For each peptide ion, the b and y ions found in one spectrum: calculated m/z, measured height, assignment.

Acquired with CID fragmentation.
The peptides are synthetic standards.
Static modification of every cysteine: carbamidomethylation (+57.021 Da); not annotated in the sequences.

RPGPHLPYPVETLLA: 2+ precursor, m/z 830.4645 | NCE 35
```text
254.161 ... 0.02 b2+;
316.223 ... 0.01 y3+;
408.235 ... 0.01 b4+;
417.271 ... 0.01 y4+;
459.751 ... 0.01 b8++;
508.277 ... 0.01 b9++;
545.294 ... 0.02 b5+;
546.313 ... 0.01 y5+;
557.811 ... 0.02 b10++;
622.333 ... 0.06 b11++;
645.382 ... 0.01 y6+;
658.378 ... 0.09 b6+;
672.857 ... 0.20 b12++;
675.377 ... 0.01 y12++;
703.888 ... 0.01 y13++;
729.399 ... 0.74 b13++;
742.435 ... 0.04 y7+;
752.414 ... 0.01 y14++;
755.431 ... 0.01 b7+;
785.941 ... 1.00 b14++;
905.498 ... 0.01 y8+;
918.494 ... 0.10 b8+;
1002.551 ... 0.05 y9+;
1015.547 ... 0.01 b9+;
1114.616 ... 0.04 b10+;
1115.635 ... 0.02 y10+;
1243.658 ... 0.04 b11+;
1252.694 ... 0.01 y11+;
1344.706 ... 0.01 b12+;
1349.746 ... 0.01 y12+;
1406.768 ... 0.09 y13+;
1457.790 ... 0.01 b13+;
1503.821 ... 0.01 y14+
```

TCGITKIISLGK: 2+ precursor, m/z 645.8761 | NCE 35
```text
204.134 ... 0.13 y2+;
262.086 ... 0.25 b2+;
317.218 ... 0.13 y3+;
319.107 ... 0.32 b3+;
331.171 ... 0.07 b6++;
379.760 ... 0.01 y7++;
404.250 ... 0.71 y4+;
430.284 ... 0.05 y8++;
432.191 ... 0.14 b4+;
444.255 ... 0.04 b8++;
515.337 ... 0.40 y10++;
517.334 ... 0.32 y5+;
533.239 ... 0.07 b5+;
544.313 ... 0.03 b10++;
572.823 ... 0.05 b11++;
595.352 ... 0.58 y11++;
630.419 ... 0.42 y6+;
661.334 ... 0.05 b6+;
758.513 ... 0.30 y7+;
774.418 ... 0.23 b7+;
859.561 ... 1.00 y8+;
887.502 ... 0.37 b8+;
972.645 ... 0.13 y9+;
974.534 ... 0.10 b9+;
1029.667 ... 0.87 y10+;
1087.618 ... 0.18 b10+;
1144.639 ... 0.12 b11+;
1189.697 ... 0.01 y11+
```

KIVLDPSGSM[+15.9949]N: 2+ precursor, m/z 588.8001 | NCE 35
```text
242.186 ... 0.03 b2+;
280.096 ... 0.03 y2+;
285.186 ... 0.01 b5++;
341.255 ... 0.15 b3+;
367.128 ... 0.03 y3+;
377.229 ... 0.01 b7++;
405.740 ... 0.01 b8++;
424.150 ... 0.05 y4+;
449.256 ... 0.01 b9++;
454.339 ... 0.57 b4+;
511.182 ... 0.03 y5+;
522.773 ... 0.14 b10++;
569.366 ... 1.00 b5+;
608.234 ... 0.88 y6+;
666.419 ... 0.02 b6+;
723.261 ... 0.57 y7+;
753.451 ... 0.14 b7+;
810.472 ... 0.07 b8+;
836.345 ... 0.27 y8+;
897.504 ... 0.09 b9+;
935.414 ... 0.09 y9+;
1044.539 ... 0.08 b10+;
1048.498 ... 0.01 y10+
```

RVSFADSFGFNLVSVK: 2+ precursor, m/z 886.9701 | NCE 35
```text
256.177 ... 0.01 b2+;
333.213 ... 0.18 y3+;
343.209 ... 0.03 b3+;
432.253 ... 0.09 y8++;
432.282 ... 0.09 y4+;
455.725 ... 0.03 b8++;
484.235 ... 0.04 b9++;
490.277 ... 0.04 b4+;
505.787 ... 0.01 y9++;
545.366 ... 0.06 y5+;
549.303 ... 0.04 y10++;
557.769 ... 0.02 b10++;
561.314 ... 0.11 b5+;
614.791 ... 0.10 b11++;
642.335 ... 0.04 y12++;
659.409 ... 0.11 y6+;
671.333 ... 0.66 b12++;
676.341 ... 1.00 b6+;
715.869 ... 0.05 y13++;
759.385 ... 0.03 y14++;
763.373 ... 0.15 b7+;
764.383 ... 0.15 b14++;
806.477 ... 0.04 y7+;
863.499 ... 0.16 y8+;
910.442 ... 0.20 b8+;
967.463 ... 0.17 b9+;
1010.567 ... 0.03 y9+;
1097.599 ... 0.75 y10+;
1114.532 ... 0.21 b10+;
1212.626 ... 0.05 y11+;
1228.575 ... 0.27 b11+;
1283.663 ... 0.01 y12+;
1341.659 ... 0.25 b12+;
1430.731 ... 0.01 y13+;
1440.727 ... 0.40 b13+;
1517.763 ... 0.02 y14+;
1527.759 ... 0.13 b14+;
1616.832 ... 0.02 y15+;
1626.828 ... 0.17 b15+
```

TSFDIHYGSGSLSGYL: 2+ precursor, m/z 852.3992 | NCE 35
```text
295.165 ... 0.09 y2+;
336.155 ... 0.01 b3+;
352.187 ... 0.06 y3+;
439.219 ... 0.10 y4+;
451.182 ... 0.11 b4+;
461.209 ... 0.01 b8++;
533.235 ... 0.01 b10++;
552.303 ... 0.06 y5+;
564.266 ... 0.05 b5+;
576.751 ... 0.01 b11++;
627.312 ... 0.01 y12++;
633.293 ... 0.02 b12++;
639.335 ... 0.04 y6+;
676.810 ... 0.08 b13++;
696.356 ... 0.26 y7+;
701.325 ... 0.32 b6+;
705.320 ... 0.14 b14++;
758.359 ... 0.33 y14++;
783.388 ... 0.09 y8+;
786.852 ... 1.00 b15++;
801.875 ... 0.05 y15++;
840.410 ... 0.08 y9+;
864.389 ... 0.11 b7+;
921.410 ... 0.11 b8+;
1003.473 ... 0.16 y10+;
1008.442 ... 0.12 b9+;
1065.464 ... 0.08 b10+;
1140.532 ... 0.28 y11+;
1152.496 ... 0.15 b11+;
1253.616 ... 0.18 y12+;
1265.580 ... 0.35 b12+;
1352.612 ... 0.31 b13+;
1368.643 ... 0.10 y13+;
1409.633 ... 0.21 b14+;
1515.711 ... 0.03 y14+;
1572.697 ... 0.01 b15+
```

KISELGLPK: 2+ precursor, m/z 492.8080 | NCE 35
```text
147.113 ... 0.01 y1+;
229.634 ... 0.01 b4++;
242.186 ... 0.05 b2+;
244.166 ... 0.27 y2+;
264.181 ... 0.01 y5++;
286.176 ... 0.01 b5++;
329.218 ... 0.01 b3+;
357.250 ... 0.02 y3+;
371.229 ... 0.01 b7++;
372.219 ... 0.01 y7++;
414.271 ... 0.07 y4+;
419.755 ... 0.01 b8++;
428.761 ... 0.01 y8++;
458.261 ... 0.04 b4+;
527.355 ... 0.12 y5+;
571.345 ... 0.03 b5+;
628.366 ... 0.02 b6+;
656.398 ... 0.05 y6+;
741.451 ... 0.39 b7+;
743.430 ... 1.00 y7+;
838.503 ... 0.03 b8+;
856.514 ... 0.66 y8+
```

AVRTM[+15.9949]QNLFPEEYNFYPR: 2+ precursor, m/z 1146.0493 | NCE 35
```text
327.214 ... 0.02 b3+;
428.262 ... 0.03 b4+;
435.235 ... 0.03 y3+;
539.279 ... 0.01 b9++;
575.297 ... 0.04 b5+;
582.303 ... 0.11 y4+;
607.777 ... 0.01 y9++;
652.327 ... 0.01 b11++;
681.312 ... 0.01 y10++;
696.346 ... 0.11 y5+;
703.356 ... 0.03 b6+;
716.848 ... 0.02 b12++;
737.854 ... 0.01 y11++;
794.875 ... 0.01 y12++;
817.398 ... 0.05 b7+;
855.401 ... 0.02 b14++;
859.410 ... 0.93 y6+;
928.935 ... 0.03 b15++;
930.483 ... 0.07 b8+;
982.946 ... 0.04 y15++;
988.452 ... 0.75 y7+;
1010.467 ... 0.01 b16++;
1060.997 ... 0.18 y16++;
1077.551 ... 0.36 b9+;
1110.531 ... 0.16 y17++;
1174.604 ... 0.01 b10+;
1214.548 ... 1.00 y9+;
1303.646 ... 0.30 b11+;
1361.616 ... 0.36 y10+;
1432.689 ... 0.42 b12+;
1474.700 ... 0.18 y11+;
1588.743 ... 0.11 y12+;
1595.752 ... 0.03 b13+;
1709.795 ... 0.05 b14+;
1716.802 ... 0.06 y13+;
1856.864 ... 0.06 b15+;
1964.885 ... 0.02 y15+
```

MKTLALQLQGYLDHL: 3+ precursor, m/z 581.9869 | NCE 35
```text
181.099 ... 0.01 b3++;
249.140 ... 0.01 y4++;
260.143 ... 0.05 b2+;
269.161 ... 0.02 y2+;
273.159 ... 0.01 b5++;
329.701 ... 0.02 b6++;
330.671 ... 0.02 y5++;
359.182 ... 0.01 y6++;
361.190 ... 0.01 b3+;
384.188 ... 0.12 y3+;
393.731 ... 0.14 b7++;
423.211 ... 0.14 y7++;
450.273 ... 0.16 b8++;
474.274 ... 0.12 b4+;
479.753 ... 0.28 y8++;
497.272 ... 0.26 y4+;
514.302 ... 0.38 b9++;
542.813 ... 0.07 b10++;
543.783 ... 0.36 y9++;
545.312 ... 0.22 b5+;
600.325 ... 0.13 y10++;
624.344 ... 0.06 b11++;
635.843 ... 0.11 y11++;
658.396 ... 0.42 b6+;
660.335 ... 0.23 y5+;
680.886 ... 0.03 b12++;
692.385 ... 0.03 y12++;
717.357 ... 1.00 y6+;
738.400 ... 0.04 b13++;
742.909 ... 0.14 y13++;
786.454 ... 0.25 b7+;
806.929 ... 0.15 b14++;
806.956 ... 0.15 y14++;
845.415 ... 0.32 y7+;
899.538 ... 0.14 b8+;
958.499 ... 0.19 y8+;
1027.597 ... 0.01 b9+;
1084.618 ... 0.01 b10+;
1086.558 ... 0.01 y9+;
1199.642 ... 0.01 y10+;
1270.679 ... 0.01 y11+;
1475.793 ... 0.01 b13+
```